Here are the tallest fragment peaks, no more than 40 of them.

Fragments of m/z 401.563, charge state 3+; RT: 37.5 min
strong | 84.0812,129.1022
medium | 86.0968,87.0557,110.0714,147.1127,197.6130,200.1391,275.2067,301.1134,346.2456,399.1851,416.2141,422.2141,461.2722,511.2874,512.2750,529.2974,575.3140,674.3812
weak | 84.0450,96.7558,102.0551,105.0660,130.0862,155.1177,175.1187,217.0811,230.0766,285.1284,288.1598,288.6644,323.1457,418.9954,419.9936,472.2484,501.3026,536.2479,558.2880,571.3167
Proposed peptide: KASELVNDAKK
Reliability: 99%
Calculated monoisotopic mass: 1201.6667 Da | Backbone bonds with an ion: 8 of 10 | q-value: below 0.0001
Fragment annotation: {"E-H2O immonium": 84.0450, "K-NH3 immonium": 84.0812, "L/I immonium": 86.0968, "N immonium": 87.0557, "E immonium": 102.0551, "y1-H2O": 129.1022, "y1-NH3": 130.0862, "y1": 147.1127, "b2": 200.1391, "internal-SE": 217.0811, "internal-ND": 230.0766, "y2": 275.2067, "y5^2": 288.1598, "internal-NDA": 301.1134, "y3": 346.2456, "b4-NH3": 399.1851, "b4": 416.2141, "y4": 461.2722, "a5": 501.3026, "b5-H2O": 511.2874, "b5-NH3": 512.2750, "b5": 529.2974, "y5-NH3": 558.2880, "y5": 575.3140, "y6": 674.3812}

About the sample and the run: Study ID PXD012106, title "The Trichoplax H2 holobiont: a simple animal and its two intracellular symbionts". Derived from Trichoplax sp. H2. The digestion used trypsin. Recorded with HCD fragmentation (instrument: Q Exactive).